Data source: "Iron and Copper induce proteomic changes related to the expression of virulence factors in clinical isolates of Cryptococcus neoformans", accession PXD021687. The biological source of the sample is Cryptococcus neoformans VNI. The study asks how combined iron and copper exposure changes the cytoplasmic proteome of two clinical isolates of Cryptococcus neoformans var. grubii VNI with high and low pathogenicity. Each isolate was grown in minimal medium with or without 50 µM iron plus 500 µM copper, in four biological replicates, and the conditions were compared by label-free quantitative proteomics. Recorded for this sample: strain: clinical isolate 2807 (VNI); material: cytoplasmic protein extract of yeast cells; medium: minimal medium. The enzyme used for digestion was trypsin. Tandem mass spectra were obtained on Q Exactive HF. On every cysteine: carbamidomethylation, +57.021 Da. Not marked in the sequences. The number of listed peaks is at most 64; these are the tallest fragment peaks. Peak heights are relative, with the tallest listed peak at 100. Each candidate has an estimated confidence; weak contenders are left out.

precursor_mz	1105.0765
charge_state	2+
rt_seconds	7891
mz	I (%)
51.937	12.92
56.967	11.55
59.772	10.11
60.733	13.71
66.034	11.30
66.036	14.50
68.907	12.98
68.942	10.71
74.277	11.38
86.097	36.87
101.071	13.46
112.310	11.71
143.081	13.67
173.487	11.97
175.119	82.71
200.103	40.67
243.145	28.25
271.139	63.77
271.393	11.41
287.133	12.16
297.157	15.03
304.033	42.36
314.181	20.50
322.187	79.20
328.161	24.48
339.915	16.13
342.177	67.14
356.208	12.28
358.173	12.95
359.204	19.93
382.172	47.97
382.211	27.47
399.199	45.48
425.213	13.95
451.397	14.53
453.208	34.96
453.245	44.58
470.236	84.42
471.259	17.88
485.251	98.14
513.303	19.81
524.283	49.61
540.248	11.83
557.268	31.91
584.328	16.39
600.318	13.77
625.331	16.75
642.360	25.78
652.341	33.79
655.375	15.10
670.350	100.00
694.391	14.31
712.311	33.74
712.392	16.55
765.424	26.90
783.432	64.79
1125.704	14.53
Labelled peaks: y1+ (175.119), y2+ (322.187), y3+ (485.251), b2+ (143.081), b3+ (200.103), b4+ (271.139), b5+ (342.177), b6+ (470.236), b7+ (557.268), b8+ (670.350), b9+ (783.432), b6-NH3+ (453.208), b7-NH3+ (540.248), b8-H2O+ (652.341), b9-H2O+ (765.424), a4+ (243.145), a5+ (314.181), a8+ (642.360), int(AQS) (287.133), int(GAAQ) (328.161), int(AAQS) (358.173), immonium L/I (86.097), immonium Q (101.071)
Potential peptides:
* AAGAAQSLIQPFLDNQVYFR | almost certain
Mods: none; Molecular formula: C101H153N27O29; Calculated mass: 2208.1328 Da; Error: +2.6 ppm; Explained intensity: 60%; Backbone bonds with an ion: 11 of 19; Protein's organism: Cryptococcus neoformans; Order not fixed by the main ion series: Q10-V17